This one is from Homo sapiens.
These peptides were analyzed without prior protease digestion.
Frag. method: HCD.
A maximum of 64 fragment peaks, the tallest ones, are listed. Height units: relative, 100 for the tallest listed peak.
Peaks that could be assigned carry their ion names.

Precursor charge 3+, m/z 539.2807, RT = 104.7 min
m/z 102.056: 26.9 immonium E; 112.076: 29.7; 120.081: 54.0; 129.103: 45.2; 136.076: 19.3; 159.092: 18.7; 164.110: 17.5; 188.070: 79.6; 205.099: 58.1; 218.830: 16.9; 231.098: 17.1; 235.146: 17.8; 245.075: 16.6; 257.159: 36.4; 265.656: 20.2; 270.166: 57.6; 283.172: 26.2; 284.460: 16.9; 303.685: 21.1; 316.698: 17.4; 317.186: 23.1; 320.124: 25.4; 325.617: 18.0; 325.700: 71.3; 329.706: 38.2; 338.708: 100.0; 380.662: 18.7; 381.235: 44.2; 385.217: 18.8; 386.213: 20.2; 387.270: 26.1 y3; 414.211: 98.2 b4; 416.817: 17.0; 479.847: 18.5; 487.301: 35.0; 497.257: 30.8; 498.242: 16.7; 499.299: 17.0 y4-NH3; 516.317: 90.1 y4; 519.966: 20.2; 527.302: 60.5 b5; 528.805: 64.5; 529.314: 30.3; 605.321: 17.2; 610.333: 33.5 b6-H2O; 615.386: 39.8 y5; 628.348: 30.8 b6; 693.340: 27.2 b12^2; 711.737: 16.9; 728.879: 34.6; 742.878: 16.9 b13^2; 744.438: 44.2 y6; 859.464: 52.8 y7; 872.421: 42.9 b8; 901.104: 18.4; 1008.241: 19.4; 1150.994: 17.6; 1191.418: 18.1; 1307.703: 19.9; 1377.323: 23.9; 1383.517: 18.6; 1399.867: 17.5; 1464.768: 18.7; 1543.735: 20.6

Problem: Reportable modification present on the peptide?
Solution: No.

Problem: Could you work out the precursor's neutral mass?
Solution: 1614.820 Da, the result of (m/z minus 1.00728) times 3.

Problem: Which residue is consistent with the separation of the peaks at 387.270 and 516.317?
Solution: The match is glutamate (E): gap 129.047, residue mass 129.043.

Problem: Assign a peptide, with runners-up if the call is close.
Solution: RAGELTEDEVERVI, 99%

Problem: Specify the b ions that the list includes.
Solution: b4, b5, b6, b8, b12 and b13.

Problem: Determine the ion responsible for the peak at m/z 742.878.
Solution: Peak m/z 742.878 -> b13^2: the first 13 residues (RAGELTEDEVERV), charge 2+.

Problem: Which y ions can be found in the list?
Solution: y3, y4, y5, y6 and y7.

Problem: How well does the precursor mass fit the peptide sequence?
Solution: The deviation from the calculated m/z of 539.2810 is -0.6 ppm.